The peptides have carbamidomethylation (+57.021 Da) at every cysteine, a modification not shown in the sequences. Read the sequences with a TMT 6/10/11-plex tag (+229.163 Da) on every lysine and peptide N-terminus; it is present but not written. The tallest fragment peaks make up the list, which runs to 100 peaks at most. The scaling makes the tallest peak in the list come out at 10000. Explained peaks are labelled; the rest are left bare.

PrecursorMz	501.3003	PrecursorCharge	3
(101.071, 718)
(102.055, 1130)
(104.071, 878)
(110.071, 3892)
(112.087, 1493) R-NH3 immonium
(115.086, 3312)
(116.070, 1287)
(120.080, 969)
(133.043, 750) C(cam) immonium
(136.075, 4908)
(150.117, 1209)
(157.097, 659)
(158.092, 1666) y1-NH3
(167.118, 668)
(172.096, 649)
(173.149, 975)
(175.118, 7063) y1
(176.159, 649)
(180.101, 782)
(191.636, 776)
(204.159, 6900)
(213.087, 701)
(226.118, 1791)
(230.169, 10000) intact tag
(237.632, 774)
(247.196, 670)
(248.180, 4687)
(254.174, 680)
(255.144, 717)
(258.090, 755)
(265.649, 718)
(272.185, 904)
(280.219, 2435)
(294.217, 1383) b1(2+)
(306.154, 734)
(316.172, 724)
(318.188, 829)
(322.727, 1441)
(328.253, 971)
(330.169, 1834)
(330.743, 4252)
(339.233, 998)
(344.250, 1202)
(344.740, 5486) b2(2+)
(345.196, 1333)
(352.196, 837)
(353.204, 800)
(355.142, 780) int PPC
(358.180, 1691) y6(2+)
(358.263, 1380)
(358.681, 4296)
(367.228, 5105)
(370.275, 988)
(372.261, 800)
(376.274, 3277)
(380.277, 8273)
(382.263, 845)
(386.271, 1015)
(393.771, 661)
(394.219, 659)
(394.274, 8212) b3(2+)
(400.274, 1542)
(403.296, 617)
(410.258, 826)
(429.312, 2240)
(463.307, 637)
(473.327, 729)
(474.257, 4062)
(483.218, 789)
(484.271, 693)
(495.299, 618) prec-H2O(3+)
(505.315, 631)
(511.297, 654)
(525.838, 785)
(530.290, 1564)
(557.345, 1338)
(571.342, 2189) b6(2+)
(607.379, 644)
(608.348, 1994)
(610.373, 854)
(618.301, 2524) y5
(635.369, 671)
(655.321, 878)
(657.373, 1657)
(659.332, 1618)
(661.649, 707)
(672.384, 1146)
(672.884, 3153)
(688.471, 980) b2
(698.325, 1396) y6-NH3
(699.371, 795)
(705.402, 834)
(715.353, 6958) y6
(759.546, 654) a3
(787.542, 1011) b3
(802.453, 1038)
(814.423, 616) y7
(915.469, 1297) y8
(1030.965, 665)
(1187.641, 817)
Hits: {"KTVPPCVSR": "firm"}
PTMs: only the fixed ones | Elemental formula: C60[13C]8H118N16[15N]2O17S | Calculated mass: 1500.8852 Da | Protein match: Enhancer of mRNA-decapping protein 4 (Edc4, Q3UJB9) | Neutral mass: 1500.879 Da | Order taken from the database: P5-C6, V7-S8

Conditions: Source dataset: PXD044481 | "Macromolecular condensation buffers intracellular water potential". This sample is of Mus musculus origin. Conditions of this sample: material: primary lung fibroblasts; tmt channels: control, hypoosmotic, hyperosmotic, low temperature, high temperature (duplicates) mixed in one run. Proteins were digested with trypsin. MS2 spectra: HCD, acquired on Q Exactive.